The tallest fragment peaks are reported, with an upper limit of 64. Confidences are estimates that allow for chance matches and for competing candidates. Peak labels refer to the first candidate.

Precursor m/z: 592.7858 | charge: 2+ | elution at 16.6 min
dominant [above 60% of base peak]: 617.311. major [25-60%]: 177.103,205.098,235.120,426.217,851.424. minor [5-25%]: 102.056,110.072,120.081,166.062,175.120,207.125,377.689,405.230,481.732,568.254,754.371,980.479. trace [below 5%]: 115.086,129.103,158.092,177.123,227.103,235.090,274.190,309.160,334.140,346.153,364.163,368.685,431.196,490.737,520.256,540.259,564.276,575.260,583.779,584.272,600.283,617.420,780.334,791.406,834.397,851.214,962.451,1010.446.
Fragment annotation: 175.120 -> y1 | 274.190 -> y2 | 405.230 -> y3 | 520.256 -> y4 | 617.311 -> y5 | 309.160 -> y5^2 | 754.371 -> y6 | 377.689 -> y6^2 | 851.424 -> y7 | 426.217 -> y7^2 | 490.737 -> y8^2 | 564.276 -> y9^2 | 205.098 -> b2 | 334.140 -> b3 | 431.196 -> b4 | 568.254 -> b5 | 780.334 -> b7 | 1010.446 -> b9 | 158.092 -> y1-17 | 600.283 -> y5-17 | 368.685 -> y6-18^2 | 834.397 -> y7-17 | 962.451 -> y8-18 | 481.732 -> y8-18^2 | 177.103 -> a2 | 540.259 -> a5 | 583.779 -> parent-18^2 | 584.272 -> parent-17^2 | 207.125 -> internal PH-28 | 227.103 -> internal EP | 235.120 -> internal PH | 346.153 -> internal EPH-18 | 364.163 -> internal EPH | 102.056 -> immonium E | 110.072 -> immonium H | 120.081 -> immonium F
First choice: GFEPHPDMVR
Match confidence: secure
Alternatives: n/a
Mods: none
Monoisotopic mass: 1183.5444 Da
Mass error: +10.6 ppm
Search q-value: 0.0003
Source protein: Uncharacterized protein (C3Y92_02875, A0A4P6HMB9)
Position in protein: 192-201
Specificity: one end was not made by the enzyme

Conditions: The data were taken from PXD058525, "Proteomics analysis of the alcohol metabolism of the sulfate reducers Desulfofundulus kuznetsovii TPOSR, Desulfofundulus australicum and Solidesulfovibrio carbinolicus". Experimental condition: material: cells; genotype: wild type; treatment: electron donor: ethanol; dose: 20 mM; medium: sulfate basal medium with cobalt and vitamin B12; time: mid-exponential phase. Enzymatic digestion was performed using trypsin. Mass spectrometer Orbitrap Exploris 480, fragmentation HCD.